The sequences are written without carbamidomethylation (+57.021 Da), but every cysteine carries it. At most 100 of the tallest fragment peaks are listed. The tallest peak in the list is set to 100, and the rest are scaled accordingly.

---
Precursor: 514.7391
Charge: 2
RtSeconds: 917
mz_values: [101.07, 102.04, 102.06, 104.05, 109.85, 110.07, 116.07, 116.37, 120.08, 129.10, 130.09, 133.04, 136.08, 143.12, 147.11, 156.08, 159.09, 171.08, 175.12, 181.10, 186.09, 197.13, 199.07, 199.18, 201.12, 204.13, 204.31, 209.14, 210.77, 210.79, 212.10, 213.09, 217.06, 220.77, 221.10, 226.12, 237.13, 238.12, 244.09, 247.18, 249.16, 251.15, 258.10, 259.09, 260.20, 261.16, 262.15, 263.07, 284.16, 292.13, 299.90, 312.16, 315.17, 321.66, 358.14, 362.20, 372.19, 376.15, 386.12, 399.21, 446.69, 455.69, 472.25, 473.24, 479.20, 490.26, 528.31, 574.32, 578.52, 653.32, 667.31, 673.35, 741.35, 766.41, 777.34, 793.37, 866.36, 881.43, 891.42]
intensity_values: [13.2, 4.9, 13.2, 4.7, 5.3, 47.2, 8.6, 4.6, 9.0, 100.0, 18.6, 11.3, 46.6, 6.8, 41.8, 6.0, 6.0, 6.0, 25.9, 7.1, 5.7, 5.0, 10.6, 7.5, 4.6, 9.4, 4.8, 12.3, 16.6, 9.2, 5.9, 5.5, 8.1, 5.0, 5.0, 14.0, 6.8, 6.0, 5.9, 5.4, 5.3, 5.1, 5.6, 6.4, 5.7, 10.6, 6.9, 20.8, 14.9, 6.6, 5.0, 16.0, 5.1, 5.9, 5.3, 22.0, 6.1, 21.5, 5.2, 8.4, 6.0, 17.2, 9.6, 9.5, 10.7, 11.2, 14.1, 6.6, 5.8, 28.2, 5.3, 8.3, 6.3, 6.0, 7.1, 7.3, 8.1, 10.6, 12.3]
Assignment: M(ox)DLYQTNK
Match confidence: high, 99%
Molecular formula: C43H69N11O16S; Monoisotopic mass: 1027.4644 Da; Precursor mass error: -0.8 ppm; Matched intensity: 44%; Bond coverage: 7 of 7; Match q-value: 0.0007; Observed mass: 1027.464 Da; Order not shown by the fragments: none
Peak assignments: 101.07 [immonium Q], 104.05 [immonium M], 129.10 [y1-H2O], 130.09 [y1-NH3], 136.08 [immonium Y], 147.11 [y1], 199.07 [b2-CH4SO], 261.16 [y2], 263.07 [b2], 312.16 [b3-CH4SO], 358.14 [b3-H2O], 362.20 [y3], 376.15 [b3], 472.25 [y4-H2O], 473.24 [y4-NH3], 490.26 [y4], 653.32 [y5], 766.41 [y6], 881.43 [y7]

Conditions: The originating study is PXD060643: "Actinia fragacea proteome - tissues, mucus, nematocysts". organism=Actinia fragacea. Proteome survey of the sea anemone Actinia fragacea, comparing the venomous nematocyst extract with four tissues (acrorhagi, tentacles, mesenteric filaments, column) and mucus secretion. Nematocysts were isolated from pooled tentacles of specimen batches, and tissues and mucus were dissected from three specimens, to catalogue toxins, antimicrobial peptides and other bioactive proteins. Sample details: extract: SDT buffer protein extract, trypsin digest. Digestion of the proteins employed trypsin. The data come from Q Exactive HF.